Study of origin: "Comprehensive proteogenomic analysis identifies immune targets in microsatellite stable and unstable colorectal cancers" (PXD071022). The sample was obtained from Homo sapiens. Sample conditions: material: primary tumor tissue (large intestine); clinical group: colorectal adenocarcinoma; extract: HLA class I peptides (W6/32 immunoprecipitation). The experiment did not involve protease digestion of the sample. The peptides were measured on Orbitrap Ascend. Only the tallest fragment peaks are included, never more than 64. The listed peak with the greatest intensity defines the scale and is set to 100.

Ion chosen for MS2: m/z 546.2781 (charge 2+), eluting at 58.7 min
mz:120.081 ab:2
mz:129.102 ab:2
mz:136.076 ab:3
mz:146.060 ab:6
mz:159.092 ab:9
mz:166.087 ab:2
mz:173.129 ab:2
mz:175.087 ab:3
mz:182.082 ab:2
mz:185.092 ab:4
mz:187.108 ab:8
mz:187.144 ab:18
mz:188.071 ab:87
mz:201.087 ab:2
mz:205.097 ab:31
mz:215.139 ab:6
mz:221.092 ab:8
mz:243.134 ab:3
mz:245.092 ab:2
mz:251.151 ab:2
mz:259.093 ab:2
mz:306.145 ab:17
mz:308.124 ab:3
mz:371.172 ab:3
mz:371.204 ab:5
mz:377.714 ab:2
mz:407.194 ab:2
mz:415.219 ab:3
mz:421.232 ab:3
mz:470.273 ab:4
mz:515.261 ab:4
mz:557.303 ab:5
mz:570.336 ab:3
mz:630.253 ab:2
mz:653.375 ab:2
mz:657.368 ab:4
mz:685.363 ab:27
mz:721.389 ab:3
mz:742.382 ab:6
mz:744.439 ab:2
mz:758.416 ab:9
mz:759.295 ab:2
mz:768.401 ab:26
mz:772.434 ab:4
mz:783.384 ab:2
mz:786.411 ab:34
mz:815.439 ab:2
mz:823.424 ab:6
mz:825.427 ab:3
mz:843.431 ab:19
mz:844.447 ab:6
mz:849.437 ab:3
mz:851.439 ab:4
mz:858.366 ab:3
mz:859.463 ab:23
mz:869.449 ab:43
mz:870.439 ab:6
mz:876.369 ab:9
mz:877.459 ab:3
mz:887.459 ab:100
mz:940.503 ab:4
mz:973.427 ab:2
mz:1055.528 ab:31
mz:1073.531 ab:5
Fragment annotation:
205.097 → y1
306.145 → y2
407.194 → y3
877.459 → y7
371.204 → b3
470.273 → b4
557.303 → b5
685.363 → b6
786.411 → b7
887.459 → b8
768.401 → b7-18
869.449 → b8-18
870.439 → b8-17
187.108 → a2
657.368 → a6
758.416 → a7
859.463 → a8
159.092 → W immonium
First choice: DVRVSQTTW (0.99)
PTMs: none
Chemical formula: C47H74N14O16
Precursor error: +0.8 ppm
Cleavages seen: 7 of 8
Taxon: Homo sapiens
Residues whose order the peaks leave open: D1-V2